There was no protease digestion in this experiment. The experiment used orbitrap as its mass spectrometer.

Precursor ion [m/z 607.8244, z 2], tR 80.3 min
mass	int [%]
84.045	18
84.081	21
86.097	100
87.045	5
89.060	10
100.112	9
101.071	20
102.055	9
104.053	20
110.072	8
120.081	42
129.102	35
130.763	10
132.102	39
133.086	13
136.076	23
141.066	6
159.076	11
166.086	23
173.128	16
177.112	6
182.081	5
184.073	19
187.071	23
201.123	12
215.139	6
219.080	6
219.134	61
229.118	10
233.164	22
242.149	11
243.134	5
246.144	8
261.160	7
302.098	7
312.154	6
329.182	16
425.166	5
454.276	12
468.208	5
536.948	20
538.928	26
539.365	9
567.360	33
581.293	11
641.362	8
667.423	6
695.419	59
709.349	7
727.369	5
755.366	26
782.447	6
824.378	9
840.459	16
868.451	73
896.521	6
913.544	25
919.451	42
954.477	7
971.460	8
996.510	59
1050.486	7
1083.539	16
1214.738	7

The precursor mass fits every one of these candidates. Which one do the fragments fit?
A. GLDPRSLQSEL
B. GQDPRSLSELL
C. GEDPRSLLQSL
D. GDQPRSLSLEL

GEDPRSLLQSL (C).

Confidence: 0.99
Fragment assignments: 84.045 immonium E-H2O | 86.097 immonium L/I | 101.071 immonium Q | 102.055 immonium E | 132.102 y1 | 159.076 a2 | 187.071 b2 | 201.123 y2-H2O | 219.134 y2 | 242.149 internal-LQ | 302.098 b3 | 329.182 y3-H2O | 454.276 internal-PRSL | 567.360 internal-PRSLL | 695.419 internal-PRSLLQ | 727.369 a7 | 755.366 b7 | 840.459 a8 | 868.451 b8 | 896.521 y8-NH3 | 913.544 y8 | 996.510 b9 | 1083.539 b10